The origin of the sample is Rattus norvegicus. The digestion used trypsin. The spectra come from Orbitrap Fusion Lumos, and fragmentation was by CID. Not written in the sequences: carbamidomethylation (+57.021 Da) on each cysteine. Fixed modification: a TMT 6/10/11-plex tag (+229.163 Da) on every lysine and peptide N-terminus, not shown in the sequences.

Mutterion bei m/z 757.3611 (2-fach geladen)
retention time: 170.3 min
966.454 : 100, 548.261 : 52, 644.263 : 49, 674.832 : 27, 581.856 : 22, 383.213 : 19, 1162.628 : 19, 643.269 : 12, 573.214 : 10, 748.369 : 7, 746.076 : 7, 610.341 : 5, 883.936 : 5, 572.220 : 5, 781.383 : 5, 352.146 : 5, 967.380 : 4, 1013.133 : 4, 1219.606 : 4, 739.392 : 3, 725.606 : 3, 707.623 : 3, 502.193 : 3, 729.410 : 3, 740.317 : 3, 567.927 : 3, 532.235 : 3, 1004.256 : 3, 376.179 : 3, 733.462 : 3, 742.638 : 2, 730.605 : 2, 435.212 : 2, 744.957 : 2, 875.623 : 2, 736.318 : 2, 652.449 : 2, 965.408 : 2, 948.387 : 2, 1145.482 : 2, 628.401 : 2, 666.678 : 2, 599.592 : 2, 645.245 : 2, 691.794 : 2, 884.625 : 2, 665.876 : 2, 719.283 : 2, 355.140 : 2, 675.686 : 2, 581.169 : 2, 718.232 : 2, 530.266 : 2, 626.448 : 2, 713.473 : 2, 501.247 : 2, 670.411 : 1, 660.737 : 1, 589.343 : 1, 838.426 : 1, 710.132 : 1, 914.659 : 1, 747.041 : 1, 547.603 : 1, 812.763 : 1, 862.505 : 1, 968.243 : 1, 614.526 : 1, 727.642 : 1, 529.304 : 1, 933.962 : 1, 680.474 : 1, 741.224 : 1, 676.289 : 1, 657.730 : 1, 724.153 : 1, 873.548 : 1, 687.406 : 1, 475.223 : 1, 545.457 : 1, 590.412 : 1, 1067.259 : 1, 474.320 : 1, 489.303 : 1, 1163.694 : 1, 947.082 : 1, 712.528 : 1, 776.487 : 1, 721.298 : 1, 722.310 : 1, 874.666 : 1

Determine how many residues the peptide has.
Its length is 11 residues.

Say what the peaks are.
352.146 (y3+) | 548.261 (y5+) | 781.383 (b4+) | 838.426 (b5+) | 966.454 (b6+) | 1219.606 (b9+) | 530.266 (y5-H2O+) | 748.369 (precursor-H2O++)

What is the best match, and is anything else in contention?
VCYEGQPVGEF, 98%

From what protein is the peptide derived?
Glycerol-3-phosphate dehydrogenase [NAD(+)], cytoplasmic (Gpd1, O35077), residues 328 to 338.

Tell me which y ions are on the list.
y3 and y5.

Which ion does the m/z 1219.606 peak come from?
mz=1219.606; ion=b9+; description=the first 9 residues (VCYEGQPVG), charge 1+